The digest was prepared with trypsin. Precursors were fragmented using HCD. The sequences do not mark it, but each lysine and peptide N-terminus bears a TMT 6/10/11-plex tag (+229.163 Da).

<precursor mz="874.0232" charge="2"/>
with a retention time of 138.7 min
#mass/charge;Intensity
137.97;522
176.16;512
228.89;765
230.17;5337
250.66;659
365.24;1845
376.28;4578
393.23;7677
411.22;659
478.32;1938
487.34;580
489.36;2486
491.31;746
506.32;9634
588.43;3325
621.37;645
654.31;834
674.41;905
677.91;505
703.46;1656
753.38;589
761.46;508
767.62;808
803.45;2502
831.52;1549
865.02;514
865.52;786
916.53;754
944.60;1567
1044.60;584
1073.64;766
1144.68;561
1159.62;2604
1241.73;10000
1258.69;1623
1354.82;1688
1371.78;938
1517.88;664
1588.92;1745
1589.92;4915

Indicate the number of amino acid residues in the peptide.
11 residues long.

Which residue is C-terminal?
Lysine, symbol K.

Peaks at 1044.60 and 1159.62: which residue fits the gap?
Gap of 115.02 observed, consistent with residue mass 115.03 for aspartate (D).

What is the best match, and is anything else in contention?
- YLPAELQDVIK (prob. 99%)

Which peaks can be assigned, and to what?
* 230.17 = cleaved tag
* 365.24 = a1
* 376.28 = y1
* 393.23 = b1
* 411.22 = int LPAE
* 478.32 = a2
* 489.36 = y2
* 506.32 = b2
* 588.43 = y3
* 621.37 = y9^2+
* 654.31 = int PAELQD
* 674.41 = b4
* 677.91 = y10^2+
* 703.46 = y4
* 803.45 = b5
* 831.52 = y5
* 865.02 = p-H2O^2+
* 865.52 = p-NH3^2+
* 916.53 = b6
* 944.60 = y6
* 1044.60 = b7
* 1073.64 = y7
* 1144.68 = y8
* 1159.62 = b8
* 1241.73 = y9
* 1258.69 = b9
* 1354.82 = y10
* 1371.78 = b10

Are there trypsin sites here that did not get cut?
The peptide contains none.

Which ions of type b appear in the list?
b1, b2, b4, b5, b6, b7, b8, b9 and b10.

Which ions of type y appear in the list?
y1, y2, y3, y4, y5, y6, y7, y8, y9 and y10.